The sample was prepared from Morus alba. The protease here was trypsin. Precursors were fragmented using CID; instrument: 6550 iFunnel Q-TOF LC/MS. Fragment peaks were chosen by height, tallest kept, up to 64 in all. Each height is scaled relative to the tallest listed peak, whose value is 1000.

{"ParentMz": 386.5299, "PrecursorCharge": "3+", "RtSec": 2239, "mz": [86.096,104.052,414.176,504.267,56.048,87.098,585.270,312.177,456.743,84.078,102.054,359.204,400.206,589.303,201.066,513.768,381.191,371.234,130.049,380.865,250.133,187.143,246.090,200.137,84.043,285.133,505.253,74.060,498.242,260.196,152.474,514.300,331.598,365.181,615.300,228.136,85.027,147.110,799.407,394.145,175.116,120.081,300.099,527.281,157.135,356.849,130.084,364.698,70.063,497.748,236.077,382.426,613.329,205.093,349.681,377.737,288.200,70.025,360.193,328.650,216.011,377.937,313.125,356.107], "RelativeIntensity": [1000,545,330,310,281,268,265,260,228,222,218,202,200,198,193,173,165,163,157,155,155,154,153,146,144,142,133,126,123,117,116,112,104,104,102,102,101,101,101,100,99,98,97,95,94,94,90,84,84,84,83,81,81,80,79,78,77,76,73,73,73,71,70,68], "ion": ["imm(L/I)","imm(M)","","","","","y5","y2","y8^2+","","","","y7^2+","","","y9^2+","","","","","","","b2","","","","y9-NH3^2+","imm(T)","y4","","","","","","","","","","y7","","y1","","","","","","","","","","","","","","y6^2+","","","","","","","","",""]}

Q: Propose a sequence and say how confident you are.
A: {"MNLTLSADHR": 0.99}

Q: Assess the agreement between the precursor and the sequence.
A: Expected m/z 386.5292; deviation +1.7 ppm.

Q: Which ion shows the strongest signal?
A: The annotation at m/z 86.096 is imm(L/I), which stands for the immonium ion of leucine or isoleucine.